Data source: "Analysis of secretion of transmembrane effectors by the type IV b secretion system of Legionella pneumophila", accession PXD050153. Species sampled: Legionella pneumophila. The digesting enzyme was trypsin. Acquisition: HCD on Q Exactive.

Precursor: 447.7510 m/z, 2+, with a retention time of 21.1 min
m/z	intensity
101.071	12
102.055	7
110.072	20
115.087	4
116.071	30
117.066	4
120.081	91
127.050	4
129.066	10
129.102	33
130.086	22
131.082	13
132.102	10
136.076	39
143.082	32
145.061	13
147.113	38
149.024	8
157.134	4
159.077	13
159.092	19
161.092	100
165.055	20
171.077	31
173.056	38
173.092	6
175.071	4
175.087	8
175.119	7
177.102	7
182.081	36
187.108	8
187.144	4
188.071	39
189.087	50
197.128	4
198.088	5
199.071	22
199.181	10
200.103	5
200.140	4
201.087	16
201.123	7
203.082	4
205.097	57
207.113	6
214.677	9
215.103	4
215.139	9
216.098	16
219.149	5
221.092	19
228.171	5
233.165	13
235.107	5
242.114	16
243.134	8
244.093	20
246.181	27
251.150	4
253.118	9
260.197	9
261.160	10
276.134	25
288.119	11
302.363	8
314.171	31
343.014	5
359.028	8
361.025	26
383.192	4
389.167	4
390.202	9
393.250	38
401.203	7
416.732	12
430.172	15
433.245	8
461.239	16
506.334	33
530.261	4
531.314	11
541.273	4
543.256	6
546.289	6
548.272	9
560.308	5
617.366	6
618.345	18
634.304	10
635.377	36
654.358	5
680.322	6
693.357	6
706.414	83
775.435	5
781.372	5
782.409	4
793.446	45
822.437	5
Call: TSAEIFVK - confident, 99%
Molecular formula: C41H67N9O13
Mass error: +1.8 ppm
Intensity explained: 46%
Bond coverage: 7 of 7
Measured neutral mass: 893.487 Da
Peak identities:
a_2: 161.092
immonium F: 120.081
y_6: 706.414
b_2: 189.087
y_7: 793.446
y_1: 147.113
y_3: 393.250
y_5: 635.377
y_1-H2O: 129.102
y_4: 506.334
b_2-H2O: 171.077
AEI internal: 314.171
y_2: 246.181
y_1-NH3: 130.086
y_5-NH3: 618.345
b_3-H2O: 242.114
AEIF internal: 461.239
SAE internal: 288.119
EIF internal: 390.202
SAEI internal: 401.203
immonium E: 102.055
y_5-H2O: 617.366
y_2-H2O: 228.171
y_7-H2O: 775.435
b_4: 389.167